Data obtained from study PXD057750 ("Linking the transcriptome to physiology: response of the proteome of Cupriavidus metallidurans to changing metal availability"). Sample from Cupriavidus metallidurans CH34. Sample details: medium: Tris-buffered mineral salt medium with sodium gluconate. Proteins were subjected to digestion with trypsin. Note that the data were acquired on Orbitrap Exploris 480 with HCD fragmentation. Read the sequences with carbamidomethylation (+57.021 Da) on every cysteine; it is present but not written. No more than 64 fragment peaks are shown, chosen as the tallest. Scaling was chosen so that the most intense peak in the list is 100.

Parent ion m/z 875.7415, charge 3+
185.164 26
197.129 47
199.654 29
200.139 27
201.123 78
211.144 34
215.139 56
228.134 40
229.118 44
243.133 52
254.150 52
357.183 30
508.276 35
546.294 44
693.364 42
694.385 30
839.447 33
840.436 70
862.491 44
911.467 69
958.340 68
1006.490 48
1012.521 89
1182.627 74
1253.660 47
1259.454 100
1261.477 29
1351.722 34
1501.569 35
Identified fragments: 1259.454 [b11+], 1012.521 [y9+], 201.123 [LS internal], 1182.627 [y11+], 840.436 [y7+], 911.467 [y8+], 958.340 [b9+], 215.139 [IT internal], 197.129 [IT-H2O internal], 1253.660 [y12+], 546.294 [y5+], 229.118 [DI internal], 693.364 [y6+]
Potential peptides:
  AHGFDDEDAWDIAGITAFFGLSNR - 90%
Elemental formula: C118H165N31O38; Theoretical neutral mass: 2624.1932 Da; Mass error: +3.6 ppm; Matched intensity: 59%; Bonds covered: 9 of 23; From protein: Alkylhydroperoxidase AhpD core:Uncharacterized peroxidase-related protein (Rmet_0758, Q1LQD2); Position in protein: 148-171; Species: Cupriavidus metallidurans; Stretches of unproven order: A1-A9, W10-D11, G14-I15, G20-R24